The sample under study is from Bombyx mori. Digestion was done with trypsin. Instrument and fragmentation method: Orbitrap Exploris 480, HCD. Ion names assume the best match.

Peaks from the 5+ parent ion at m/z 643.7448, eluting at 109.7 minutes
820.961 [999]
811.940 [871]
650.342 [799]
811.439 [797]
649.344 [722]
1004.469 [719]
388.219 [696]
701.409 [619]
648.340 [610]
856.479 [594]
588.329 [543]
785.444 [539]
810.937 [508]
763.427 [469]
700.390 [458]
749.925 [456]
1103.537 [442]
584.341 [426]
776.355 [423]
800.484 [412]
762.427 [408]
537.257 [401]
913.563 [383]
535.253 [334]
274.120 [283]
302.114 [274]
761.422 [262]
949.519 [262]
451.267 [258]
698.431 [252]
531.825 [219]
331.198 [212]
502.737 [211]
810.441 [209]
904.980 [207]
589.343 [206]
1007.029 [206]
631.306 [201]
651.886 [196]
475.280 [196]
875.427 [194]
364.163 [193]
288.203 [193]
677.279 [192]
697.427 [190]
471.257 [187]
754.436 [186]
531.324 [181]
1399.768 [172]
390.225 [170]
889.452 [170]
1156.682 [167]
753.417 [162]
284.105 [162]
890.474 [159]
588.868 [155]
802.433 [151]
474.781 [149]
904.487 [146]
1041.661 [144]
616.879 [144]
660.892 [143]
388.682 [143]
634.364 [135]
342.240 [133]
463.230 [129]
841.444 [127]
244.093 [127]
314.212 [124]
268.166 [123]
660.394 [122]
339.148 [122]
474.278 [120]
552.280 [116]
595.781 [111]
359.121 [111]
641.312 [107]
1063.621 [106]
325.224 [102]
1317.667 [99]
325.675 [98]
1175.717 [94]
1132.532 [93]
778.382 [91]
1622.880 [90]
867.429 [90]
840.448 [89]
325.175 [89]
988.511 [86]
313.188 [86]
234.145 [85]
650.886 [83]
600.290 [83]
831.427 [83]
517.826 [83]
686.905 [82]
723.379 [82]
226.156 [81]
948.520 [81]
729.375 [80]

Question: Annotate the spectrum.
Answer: 288.203 = y(2); 451.267 = y(3); 588.329 = y(4); 701.409 = y(5); 800.484 = y(6); 913.563 = y(7); 1041.661 = y(8); 1156.682 = y(9); 1399.768 = y(11); 700.390 = y(11)(2+); 749.925 = y(12)(2+); 785.444 = y(13)(2+); 820.961 = y(14)(2+); 856.479 = y(15)(2+); 949.519 = y(16)(2+); 1007.029 = y(17)(2+); 314.212 = b(3); 1317.667 = b(12); 634.364 = y(10)-NH3(2+); 650.342 = b(12)-H2O(2+); 313.188 = internal AAAV; 359.121 = internal DQD; 364.163 = internal PEH; 463.230 = internal VPEH; 641.312 = internal PTDVLD

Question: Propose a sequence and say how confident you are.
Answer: TLVPEHPTDVLDWAAAVDQDKLVIHYIR
Estimated confidence: 0.99